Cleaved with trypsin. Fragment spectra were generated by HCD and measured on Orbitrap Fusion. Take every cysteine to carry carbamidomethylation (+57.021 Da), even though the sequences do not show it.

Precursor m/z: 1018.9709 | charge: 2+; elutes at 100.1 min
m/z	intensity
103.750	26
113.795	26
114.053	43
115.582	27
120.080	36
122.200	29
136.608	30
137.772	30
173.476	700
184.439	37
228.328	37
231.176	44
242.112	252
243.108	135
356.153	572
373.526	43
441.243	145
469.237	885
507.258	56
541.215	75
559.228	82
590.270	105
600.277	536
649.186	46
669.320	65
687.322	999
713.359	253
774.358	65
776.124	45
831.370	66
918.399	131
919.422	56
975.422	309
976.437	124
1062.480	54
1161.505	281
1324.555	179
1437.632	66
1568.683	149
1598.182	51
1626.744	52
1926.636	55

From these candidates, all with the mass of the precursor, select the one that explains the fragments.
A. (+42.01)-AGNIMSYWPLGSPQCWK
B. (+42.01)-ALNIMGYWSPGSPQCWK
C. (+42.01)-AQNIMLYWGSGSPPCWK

Answer: C, (+42.01)-AQNIMLYWGSGSPPCWK. b and y ions with a match: 2 for A, 1 for B and 15 for C.

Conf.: 99%
Fragment annotation:
ion	m/z
b1+	114.053
b2+	242.112
internal QN	243.108
b3+	356.153
a4+	441.243
b4+	469.237
internal PPCW	541.215
y4+	590.270
b5+	600.277
y5+	687.322
b6+	713.359
y6+	774.358
y7+	831.370
y8+	918.399
y9+	975.422
b8+	1062.480
y10+	1161.505
y11+	1324.555
y12+	1437.632
y13+	1568.683